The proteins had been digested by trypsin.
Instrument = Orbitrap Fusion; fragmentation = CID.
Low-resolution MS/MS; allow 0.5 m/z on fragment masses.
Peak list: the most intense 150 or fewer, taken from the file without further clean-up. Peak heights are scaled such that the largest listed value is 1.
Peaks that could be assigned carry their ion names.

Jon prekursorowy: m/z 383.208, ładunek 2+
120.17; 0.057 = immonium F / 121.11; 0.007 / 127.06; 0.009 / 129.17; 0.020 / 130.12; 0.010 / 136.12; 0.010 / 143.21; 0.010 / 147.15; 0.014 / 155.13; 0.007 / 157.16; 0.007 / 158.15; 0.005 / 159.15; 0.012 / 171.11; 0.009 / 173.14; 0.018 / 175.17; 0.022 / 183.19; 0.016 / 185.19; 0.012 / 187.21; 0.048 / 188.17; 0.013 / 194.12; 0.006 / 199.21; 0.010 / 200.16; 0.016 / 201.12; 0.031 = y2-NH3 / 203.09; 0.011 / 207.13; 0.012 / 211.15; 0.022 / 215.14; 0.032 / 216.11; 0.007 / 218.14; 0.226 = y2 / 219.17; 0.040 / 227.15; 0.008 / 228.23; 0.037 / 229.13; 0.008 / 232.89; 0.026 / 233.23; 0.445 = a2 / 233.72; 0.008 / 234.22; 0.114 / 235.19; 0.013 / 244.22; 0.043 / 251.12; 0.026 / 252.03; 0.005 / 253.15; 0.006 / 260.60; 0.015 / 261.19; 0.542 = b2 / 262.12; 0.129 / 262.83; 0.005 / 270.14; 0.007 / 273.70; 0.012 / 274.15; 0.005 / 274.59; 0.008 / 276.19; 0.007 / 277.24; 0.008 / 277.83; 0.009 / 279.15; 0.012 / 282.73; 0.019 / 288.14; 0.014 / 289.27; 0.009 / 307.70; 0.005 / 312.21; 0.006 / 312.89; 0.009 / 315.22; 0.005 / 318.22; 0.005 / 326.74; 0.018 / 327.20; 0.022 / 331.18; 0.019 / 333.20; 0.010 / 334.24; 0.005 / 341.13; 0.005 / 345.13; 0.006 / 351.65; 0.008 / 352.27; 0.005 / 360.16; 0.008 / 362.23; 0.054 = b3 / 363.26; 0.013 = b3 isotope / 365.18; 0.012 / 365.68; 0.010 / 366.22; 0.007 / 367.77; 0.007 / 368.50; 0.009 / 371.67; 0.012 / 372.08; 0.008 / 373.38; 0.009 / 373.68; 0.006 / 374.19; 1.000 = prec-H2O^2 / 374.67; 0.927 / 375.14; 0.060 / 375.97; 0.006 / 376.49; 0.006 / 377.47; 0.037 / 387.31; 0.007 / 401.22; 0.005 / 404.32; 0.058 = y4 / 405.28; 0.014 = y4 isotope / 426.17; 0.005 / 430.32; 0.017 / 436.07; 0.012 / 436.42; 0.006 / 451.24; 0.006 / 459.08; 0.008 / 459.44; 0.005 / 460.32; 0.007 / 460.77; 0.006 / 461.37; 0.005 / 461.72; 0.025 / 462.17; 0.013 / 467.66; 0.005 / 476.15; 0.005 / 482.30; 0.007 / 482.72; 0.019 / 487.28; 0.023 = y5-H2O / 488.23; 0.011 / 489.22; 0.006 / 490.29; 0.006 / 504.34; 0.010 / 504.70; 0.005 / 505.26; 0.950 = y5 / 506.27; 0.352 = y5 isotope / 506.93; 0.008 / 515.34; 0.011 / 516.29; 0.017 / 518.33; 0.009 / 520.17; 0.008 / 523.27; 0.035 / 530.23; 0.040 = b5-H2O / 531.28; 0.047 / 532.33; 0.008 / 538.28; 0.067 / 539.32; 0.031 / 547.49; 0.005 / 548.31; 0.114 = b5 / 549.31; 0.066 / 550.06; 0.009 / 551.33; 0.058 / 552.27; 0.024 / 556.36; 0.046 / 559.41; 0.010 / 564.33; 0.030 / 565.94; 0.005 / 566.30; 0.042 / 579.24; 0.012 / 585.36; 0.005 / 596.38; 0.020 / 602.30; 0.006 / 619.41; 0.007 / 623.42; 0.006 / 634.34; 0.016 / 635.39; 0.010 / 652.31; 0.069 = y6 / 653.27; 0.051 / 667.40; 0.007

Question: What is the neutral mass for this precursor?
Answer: 764.401 Da. Working: subtract the proton mass 1.00728 from the m/z, then multiply by 2.

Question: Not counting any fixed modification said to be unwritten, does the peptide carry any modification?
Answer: No, none to report.

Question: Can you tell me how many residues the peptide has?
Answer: It has 7 residues.

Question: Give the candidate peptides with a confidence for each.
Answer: {"LFTADAK": 0.98}